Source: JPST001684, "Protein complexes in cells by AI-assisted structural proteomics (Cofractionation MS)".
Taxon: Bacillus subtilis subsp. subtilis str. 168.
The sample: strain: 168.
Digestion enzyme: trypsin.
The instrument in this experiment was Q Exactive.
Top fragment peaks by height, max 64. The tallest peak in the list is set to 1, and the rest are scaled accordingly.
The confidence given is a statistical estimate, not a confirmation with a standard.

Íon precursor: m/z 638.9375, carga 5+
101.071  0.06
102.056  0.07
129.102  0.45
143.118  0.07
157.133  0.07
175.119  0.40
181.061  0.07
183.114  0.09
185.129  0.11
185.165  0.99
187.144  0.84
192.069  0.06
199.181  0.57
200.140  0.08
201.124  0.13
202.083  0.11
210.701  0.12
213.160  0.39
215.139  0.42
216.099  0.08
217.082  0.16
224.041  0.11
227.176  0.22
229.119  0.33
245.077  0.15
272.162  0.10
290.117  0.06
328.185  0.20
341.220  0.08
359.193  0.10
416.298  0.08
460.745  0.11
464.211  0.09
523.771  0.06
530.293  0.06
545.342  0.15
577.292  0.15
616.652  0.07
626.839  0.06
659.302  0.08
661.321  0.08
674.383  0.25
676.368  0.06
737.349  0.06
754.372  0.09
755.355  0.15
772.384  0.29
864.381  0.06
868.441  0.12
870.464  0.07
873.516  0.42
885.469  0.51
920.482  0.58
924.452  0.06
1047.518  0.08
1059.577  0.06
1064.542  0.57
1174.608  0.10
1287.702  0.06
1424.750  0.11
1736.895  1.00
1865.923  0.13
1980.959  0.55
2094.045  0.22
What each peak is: 175.12 = y1, 416.30 = y3, 545.34 = y4, 674.38 = y5, 873.52 = y7, 1059.58 = y9, 530.29 = y9++, 1174.61 = y10, 1287.70 = y11, 1424.75 = y12, 1736.90 = y15, 1865.92 = y16, 1980.96 = y17, 2094.05 = y18, 1047.52 = y18++, 227.18 = b2, 341.22 = b3, 772.38 = b7, 885.47 = b8, 200.14 = y3-NH3++, 754.37 = b7-H2O, 755.36 = b7-NH3, 868.44 = b8-NH3, 199.18 = a2, 185.17 = internal LV-CO, 201.12 = internal LD-CO, 202.08 = internal NS, 213.16 = internal LV, 216.10 = internal TN, 217.08 = internal SE, 229.12 = internal LD, 245.08 = internal DE, 328.19 = internal VLD, 102.06 = imm. E
Possible sequences:
#1 LINSETNLLVLDEPTNHLDADAKEELKR (0.99)
Molecular formula: C137H228N38O49
Calculated mass: 3189.6517 Da
Intensity explained: 63%
Bond coverage: 17 of 27
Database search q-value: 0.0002
Source protein: Uncharacterized ABC transporter ATP-binding protein YfmM (yfmM, O34512)
Protein positions: 454-481
Observed mass: 3189.651 Da